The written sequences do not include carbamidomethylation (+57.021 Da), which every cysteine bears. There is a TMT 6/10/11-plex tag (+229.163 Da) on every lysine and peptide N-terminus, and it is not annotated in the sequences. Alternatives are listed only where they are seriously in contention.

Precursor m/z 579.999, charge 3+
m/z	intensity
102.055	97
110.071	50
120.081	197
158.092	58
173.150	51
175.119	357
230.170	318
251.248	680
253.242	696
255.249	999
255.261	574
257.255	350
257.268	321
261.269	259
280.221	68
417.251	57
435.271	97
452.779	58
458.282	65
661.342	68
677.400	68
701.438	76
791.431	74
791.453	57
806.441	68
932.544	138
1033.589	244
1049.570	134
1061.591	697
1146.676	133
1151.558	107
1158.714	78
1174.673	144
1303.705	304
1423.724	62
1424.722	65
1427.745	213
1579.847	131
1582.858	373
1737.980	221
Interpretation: KSEEEIEFLR (firm, 99%)
Mods: only the fixed ones
Theoretical neutral mass: 1736.9714 Da
Explained intensity: 37%
Bond coverage: 6 of 9
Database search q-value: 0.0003
Residues whose order the peaks leave open: S2-E4, F8-L9
Peak identities:
ion	m/z
imm(E)	102.06
imm(F)	120.08
y1-NH3	158.09
y1	175.12
tag ion	230.17
y3	435.27
y5	677.40
y6	806.44
b4	932.54
a5	1033.59
b5	1061.59
a6	1146.68
y9	1151.56
b6	1174.67
b7	1303.71
precursor	1737.98

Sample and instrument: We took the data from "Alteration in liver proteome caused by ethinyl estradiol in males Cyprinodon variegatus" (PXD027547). Derived from Cyprinodon variegatus. Recorded for this sample: run type: fraction series; material: liver; sex: male; TMT mix: 5 ethinyl estradiol 100 ng/L pools and 5 solvent control (DMSO) pools; time: 7 days exposure. The protease here was trypsin. Which instrument? LTQ Orbitrap Elite.